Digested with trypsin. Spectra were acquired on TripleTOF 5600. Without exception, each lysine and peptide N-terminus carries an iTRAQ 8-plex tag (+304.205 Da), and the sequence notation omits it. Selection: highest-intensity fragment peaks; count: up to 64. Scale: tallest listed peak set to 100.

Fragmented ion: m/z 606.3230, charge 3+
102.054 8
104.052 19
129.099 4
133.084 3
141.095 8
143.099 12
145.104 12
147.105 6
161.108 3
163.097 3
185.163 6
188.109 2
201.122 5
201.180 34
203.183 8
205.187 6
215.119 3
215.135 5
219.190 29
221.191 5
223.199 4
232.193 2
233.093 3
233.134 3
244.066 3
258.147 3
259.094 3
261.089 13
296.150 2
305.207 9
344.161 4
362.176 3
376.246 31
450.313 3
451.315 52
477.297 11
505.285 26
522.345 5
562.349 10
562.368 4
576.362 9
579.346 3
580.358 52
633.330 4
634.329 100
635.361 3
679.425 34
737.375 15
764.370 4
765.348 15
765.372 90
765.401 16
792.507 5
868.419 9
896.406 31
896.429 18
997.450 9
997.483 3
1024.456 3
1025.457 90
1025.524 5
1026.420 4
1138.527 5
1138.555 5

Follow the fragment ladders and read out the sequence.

Given a precursor m/z of 606.3230 and a charge of 3+, the neutral mass equals 1815.947 Da.

y ladder (C-terminus first), start = water + proton (19.018):
y1 451.315: +432.297 = K(+304.21)
y2 580.358: +129.043 = E
y3 679.425: +99.067 = V
y4 792.507: +113.082 = L/I
Going from the last y ion to the whole peptide (MH+): 1024.45 = an unassigned stretch

In the b series, reading runs from the N-terminus and begins at a proton (1.007):
b1 376.246: +375.239 = A with the terminal +304.21
b2 505.285: +129.039 = E
b3 634.329: +129.044 = E
b4 765.372: +131.043 = M
b5 896.406: +131.034 = M
b6 1025.457: +129.051 = E
b7 1138.555: +113.098 = L/I
Interval from the last b ion to the full peptide (MH+ less H2O): 660.39 = an unassigned stretch

The matched peptide reads AEEMMEIVEK and has a calculated mass of 1815.957 Da. Note that the steps do not separate L from I.

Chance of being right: 0.99
Identified fragments:
451.315  y(1) +K
580.358  y(2) +E
679.425  y(3) +V
792.507  y(4) +I
376.246  b(1) +A
505.285  b(2) +E
634.329  b(3) +E
765.372  b(4) +M
896.406  b(5) +M
1025.457  b(6) +E
1138.555  b(7) +I
562.349  y(2)-H2O
477.297  a(2)
737.375  a(4)
868.419  a(5)
997.450  a(6)
233.093  internal EM-CO
261.089  internal EM
102.054  Imm-E
104.052  Imm-M